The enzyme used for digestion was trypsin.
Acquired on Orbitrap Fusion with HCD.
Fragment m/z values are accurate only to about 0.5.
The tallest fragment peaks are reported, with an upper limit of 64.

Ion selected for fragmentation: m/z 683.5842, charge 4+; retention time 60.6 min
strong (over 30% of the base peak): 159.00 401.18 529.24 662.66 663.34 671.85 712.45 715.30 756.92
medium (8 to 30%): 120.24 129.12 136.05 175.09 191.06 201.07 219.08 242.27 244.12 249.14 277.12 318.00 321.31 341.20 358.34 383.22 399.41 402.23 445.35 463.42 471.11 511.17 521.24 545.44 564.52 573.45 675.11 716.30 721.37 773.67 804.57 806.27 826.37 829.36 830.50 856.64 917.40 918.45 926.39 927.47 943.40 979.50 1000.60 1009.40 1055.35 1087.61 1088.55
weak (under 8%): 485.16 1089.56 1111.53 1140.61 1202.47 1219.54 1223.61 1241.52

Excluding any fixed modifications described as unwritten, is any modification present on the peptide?
No modifications to list.

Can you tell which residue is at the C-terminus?
Arginine, written R.

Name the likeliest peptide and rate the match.
AFVKDVHEDSITVAFENNWQPER [0.99]

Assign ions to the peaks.
ion	m/z
y3	401.18
immonium W	159.00
y4	529.24
b14++	756.92
y5	715.30
b13-H2O++	712.45
b12++	671.85
a2	191.06
y1	175.09
b13++	721.37
b2	219.08
y5 isotope	716.30
y7	943.40
y6	829.36
b2-H2O or y3++	201.07
b8 or y7-NH3	926.39
b9++	521.24
b7++	399.41
y3 isotope	402.23
y5++	358.34
y3-H2O	383.22
b3	318.00
b11	1241.52
y9	1219.54
b10-NH3	1111.53
b11-H2O	1223.61
y9-NH3	1202.47